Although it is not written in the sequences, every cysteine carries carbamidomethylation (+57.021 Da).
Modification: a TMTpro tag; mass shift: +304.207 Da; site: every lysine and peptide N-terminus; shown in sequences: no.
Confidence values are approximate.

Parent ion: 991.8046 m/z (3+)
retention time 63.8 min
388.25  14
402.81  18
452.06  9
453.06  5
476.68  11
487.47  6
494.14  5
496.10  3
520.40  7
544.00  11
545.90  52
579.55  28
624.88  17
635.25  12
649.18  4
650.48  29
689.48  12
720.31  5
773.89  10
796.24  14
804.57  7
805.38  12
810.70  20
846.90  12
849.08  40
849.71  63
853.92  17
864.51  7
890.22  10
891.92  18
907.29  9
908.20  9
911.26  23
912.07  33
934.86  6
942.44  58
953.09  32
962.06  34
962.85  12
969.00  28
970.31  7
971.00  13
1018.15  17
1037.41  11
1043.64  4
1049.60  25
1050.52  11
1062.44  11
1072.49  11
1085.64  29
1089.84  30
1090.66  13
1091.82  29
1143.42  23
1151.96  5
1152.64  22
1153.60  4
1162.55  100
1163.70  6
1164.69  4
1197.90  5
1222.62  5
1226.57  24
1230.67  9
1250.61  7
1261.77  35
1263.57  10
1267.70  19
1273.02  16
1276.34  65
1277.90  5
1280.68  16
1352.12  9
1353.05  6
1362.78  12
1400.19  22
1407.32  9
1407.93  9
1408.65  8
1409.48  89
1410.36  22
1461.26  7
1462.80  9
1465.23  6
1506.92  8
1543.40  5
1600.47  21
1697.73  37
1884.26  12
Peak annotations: 579.55: y3 +GAK, 650.48: y4 +A, 1037.41: y7 +EEE, 1152.64: y8 +D, 1267.70: y9 +D, 1697.73: y13, 849.71: y13(2+), 942.44: y14(2+) +W, 1085.64: y17(2+) +QSA, 1143.42: y18(2+) +D, 689.48: b3 +RVE, 804.57: b4 +D, 402.81: b4(2+), 545.90: b7(2+) +QSA, 853.92: b12(2+), 1162.55: b17(2+), 1226.57: b19(2+) +AG, 1261.77: b20(2+) +A, 1250.61: y9-17, 1072.49: b7-18, 969.00: b14(2+) or y15-18(2+)
Shortlist:
- RVEDQSAWPSMDDDEEEAGAK [0.99]
Modifications: only the fixed ones; Formula: C112[13C]14H195N29[15N]4O47S; Share of listed intensity explained: 39%; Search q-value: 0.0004; Source protein: Transmembrane protein 115 (Tmem115, Q9WUH1); Position in protein: 297-317; Neutral mass: 2972.392 Da

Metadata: Sample source (organism): Mus musculus. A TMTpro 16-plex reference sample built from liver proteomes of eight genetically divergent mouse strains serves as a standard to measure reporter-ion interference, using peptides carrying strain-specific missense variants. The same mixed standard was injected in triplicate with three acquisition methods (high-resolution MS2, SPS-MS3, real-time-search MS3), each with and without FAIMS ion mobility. Digest: trypsin. Peptides were fragmented with CID and the spectra were recorded on Orbitrap Eclipse. Fragment m/z values are accurate only to about 0.5.